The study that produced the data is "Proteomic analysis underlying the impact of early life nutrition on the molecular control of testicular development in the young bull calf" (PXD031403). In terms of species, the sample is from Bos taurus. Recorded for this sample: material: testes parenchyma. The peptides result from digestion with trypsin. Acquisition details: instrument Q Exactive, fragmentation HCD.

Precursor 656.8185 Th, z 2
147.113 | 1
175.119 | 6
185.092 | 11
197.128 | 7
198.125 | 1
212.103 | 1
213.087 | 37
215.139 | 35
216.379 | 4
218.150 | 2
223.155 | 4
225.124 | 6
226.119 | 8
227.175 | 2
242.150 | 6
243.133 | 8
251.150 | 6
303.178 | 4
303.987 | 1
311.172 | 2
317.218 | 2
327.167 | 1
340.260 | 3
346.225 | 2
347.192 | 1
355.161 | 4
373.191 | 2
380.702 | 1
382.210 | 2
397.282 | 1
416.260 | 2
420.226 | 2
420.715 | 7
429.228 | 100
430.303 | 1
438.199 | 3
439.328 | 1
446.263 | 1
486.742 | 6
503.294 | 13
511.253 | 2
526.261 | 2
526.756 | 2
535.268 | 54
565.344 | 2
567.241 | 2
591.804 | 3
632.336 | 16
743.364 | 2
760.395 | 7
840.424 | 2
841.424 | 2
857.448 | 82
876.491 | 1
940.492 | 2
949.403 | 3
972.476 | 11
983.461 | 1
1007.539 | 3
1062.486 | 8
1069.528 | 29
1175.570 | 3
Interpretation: HLLSQDEWER (confidence 0.90)
Mass error: +1.3 ppm | Share of listed intensity explained: 6% | Backbone bonds with an ion: 4 of 9 | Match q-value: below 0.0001 | Protein's organism: Bos taurus | Measured neutral mass: 1311.622 Da | Order not fixed by the main ion series: S4-E9
Peak annotations: 1062.49 y8, 251.15 b2, 175.12 y1, 223.16 a2, 949.40 y7, 1175.57 y9, 346.23 b3-H2O
Looks chimeric with: ELPDPQESIQR/2 at m/z 656.33, with 243.13 b2, 303.18 y2, 416.26 y3, 503.29 y4, 632.34 y5, 760.40 y6, 857.45 y7, 972.48 y8, 1069.53 y9